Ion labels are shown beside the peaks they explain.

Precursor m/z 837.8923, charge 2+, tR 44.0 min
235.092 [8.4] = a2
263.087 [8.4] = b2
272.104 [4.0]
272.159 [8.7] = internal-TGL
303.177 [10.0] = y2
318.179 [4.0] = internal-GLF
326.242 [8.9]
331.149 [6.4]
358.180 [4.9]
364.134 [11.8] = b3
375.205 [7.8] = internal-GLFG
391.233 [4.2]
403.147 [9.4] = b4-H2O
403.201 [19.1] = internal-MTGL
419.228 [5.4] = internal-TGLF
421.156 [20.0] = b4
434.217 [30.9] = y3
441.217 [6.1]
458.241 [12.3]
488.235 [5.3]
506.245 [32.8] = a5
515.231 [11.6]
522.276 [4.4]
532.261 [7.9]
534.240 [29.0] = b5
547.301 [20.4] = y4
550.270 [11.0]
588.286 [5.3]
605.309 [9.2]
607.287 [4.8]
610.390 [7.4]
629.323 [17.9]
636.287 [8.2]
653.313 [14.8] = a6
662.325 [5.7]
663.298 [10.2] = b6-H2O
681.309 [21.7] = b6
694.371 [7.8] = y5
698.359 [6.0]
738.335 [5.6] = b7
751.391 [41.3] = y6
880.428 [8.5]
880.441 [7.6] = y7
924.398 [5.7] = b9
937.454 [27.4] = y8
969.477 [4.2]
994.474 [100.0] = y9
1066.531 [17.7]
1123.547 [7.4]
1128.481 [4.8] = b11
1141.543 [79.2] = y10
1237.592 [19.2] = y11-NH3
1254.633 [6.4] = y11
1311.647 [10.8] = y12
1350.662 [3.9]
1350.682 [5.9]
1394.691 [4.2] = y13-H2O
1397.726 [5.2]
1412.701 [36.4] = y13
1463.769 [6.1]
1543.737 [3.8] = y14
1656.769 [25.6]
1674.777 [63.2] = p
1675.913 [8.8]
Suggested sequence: MMTGLFGGEGFIMQR
Confidence: 0.99
Formula: C73H115N19O20S3
Calculated monoisotopic mass: 1673.7728 Da
Explained intensity: 74%
Bond coverage: 13 of 14
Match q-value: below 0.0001
Source protein: AIM24 family protein (CCNA_01172, A0A0H3C5S8)
Residues: 154-168
Residues whose order the peaks leave open: Q14-R15
Looks chimeric with: VLLIGGGPPGWPEDLR, charge 2, m/z 838.46; its peaks: b3 326.242, b7 610.390, y5 629.323, y8 969.477, y9 1066.531, y10 1123.547, y13 1350.682, y14 1463.769

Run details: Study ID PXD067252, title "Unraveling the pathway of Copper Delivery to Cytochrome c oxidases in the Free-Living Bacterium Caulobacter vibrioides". The sample was obtained from Caulobacter vibrioides NA1000. Conditions of this sample: strain: NA1000; material: whole cells. Digestion protease: trypsin. MS instrument: timsTOF Pro.